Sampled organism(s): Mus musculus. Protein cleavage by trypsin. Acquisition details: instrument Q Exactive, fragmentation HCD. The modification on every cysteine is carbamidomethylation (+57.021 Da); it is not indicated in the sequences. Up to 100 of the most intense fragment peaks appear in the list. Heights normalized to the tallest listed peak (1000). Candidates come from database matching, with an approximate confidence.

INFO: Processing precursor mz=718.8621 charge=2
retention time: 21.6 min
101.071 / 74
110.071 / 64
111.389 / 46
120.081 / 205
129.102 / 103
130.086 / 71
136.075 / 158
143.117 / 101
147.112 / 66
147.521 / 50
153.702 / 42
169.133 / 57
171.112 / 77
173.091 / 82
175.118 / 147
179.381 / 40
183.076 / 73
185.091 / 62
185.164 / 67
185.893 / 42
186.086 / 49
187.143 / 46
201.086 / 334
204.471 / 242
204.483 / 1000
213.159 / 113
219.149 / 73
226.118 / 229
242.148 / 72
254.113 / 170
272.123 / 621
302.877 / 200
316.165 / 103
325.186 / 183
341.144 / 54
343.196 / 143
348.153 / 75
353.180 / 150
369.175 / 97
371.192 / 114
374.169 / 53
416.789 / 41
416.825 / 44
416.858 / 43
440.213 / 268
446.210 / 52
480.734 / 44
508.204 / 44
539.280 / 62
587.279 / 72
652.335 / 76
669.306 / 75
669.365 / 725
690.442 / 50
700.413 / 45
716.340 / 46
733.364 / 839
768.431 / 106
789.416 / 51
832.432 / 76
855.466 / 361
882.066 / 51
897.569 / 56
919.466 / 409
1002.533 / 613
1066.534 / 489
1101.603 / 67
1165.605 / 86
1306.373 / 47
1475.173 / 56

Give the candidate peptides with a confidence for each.
EAAVFSVPVM[Oxidation]TNR, 0.99

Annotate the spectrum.
175.118 is y1 | 733.364 is y6 | 832.432 is y7 | 919.466 is y8 | 1066.534 is y9 | 1165.605 is y10 | 201.086 is b2 | 272.123 is b3 | 371.192 is b4 | 669.365 is y6-CH4SO | 716.340 is y6-NH3 | 768.431 is y7-CH4SO | 855.466 is y8-CH4SO | 1002.533 is y9-CH4SO | 1101.603 is y10-CH4SO | 183.076 is b2-H2O | 254.113 is b3-H2O | 353.180 is b4-H2O | 587.279 is b6-H2O | 173.091 is a2 | 343.196 is a4 | 242.148 is int(AAV) | 120.081 is imm(F)

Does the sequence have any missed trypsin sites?
No missed sites.

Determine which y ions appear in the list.
y1, y6, y7, y8, y9 and y10.